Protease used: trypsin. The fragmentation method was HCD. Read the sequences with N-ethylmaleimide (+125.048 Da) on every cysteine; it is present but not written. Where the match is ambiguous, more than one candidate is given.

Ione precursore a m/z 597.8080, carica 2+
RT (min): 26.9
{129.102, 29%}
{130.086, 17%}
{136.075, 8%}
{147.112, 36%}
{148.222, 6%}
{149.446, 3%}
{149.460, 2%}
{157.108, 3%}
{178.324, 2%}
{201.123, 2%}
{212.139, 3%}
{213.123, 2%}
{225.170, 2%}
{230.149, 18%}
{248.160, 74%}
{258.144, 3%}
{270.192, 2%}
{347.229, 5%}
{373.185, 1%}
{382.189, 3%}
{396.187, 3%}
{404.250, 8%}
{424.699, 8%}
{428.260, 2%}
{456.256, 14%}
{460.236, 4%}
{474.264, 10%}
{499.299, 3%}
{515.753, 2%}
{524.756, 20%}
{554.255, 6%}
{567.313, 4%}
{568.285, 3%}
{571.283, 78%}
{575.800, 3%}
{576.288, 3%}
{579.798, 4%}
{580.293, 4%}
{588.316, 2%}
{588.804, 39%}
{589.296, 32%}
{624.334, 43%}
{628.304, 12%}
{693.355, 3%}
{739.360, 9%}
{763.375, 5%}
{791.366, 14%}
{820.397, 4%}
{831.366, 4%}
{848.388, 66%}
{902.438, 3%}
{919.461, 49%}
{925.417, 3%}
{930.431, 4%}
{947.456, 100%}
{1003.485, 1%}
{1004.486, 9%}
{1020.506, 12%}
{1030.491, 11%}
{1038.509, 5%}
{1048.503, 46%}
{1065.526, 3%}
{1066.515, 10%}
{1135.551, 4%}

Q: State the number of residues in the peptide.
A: It has 11 residues.

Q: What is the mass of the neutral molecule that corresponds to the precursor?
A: From (m/z − 1.00728) × 2 we get 1193.601 Da.

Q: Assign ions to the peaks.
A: {"y(1) +K": 147.11, "y(2) +T": 248.16, "y(3) +V": 347.23, "y(4) +G": 404.25, "y(5) +Y": 567.31, "y(6) +G": 624.33, "y(7) +N[+0.9840]": 739.36, "y(9) +GE": 925.42, "y(10) +L": 1038.51, "b(2) +RL": 270.19, "b(4) +GE": 456.26, "b(5) +N[+0.9840]": 571.28, "b(6) +G": 628.30, "b(7) +Y": 791.37, "b(7)++": 396.19, "b(8) +G": 848.39, "b(8)++": 424.70, "b(9) +V": 947.46, "b(10) +T": 1048.50, "b(10)++": 524.76, "y(1)-H2O": 129.10, "y(1)-NH3": 130.09, "y(2)-H2O": 230.15, "y(10)-H2O": 1020.51, "b(5)-NH3": 554.26, "b(8)-NH3": 831.37, "b(9)-NH3": 930.43, "b(10)-H2O": 1030.49, "b(10)-H2O++": 515.75, "a(4)": 428.26, "a(7)": 763.38, "a(8)": 820.40, "a(9)": 919.46, "p-H2O++": 588.80, "p-NH3++": 589.30, "int(VT)": 201.12, "int(GVT)": 258.14, "Imm-Y": 136.08}

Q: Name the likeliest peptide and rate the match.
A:
1. RLGEN[+0.9840]GYGVTK, probability 99%

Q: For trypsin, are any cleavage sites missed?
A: The enzyme failed to cut after R1, giving a count of 1.

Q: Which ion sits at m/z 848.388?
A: The m/z 848.388 peak is b(8), meaning the first 8 residues (RLGENGYG), charge 1+.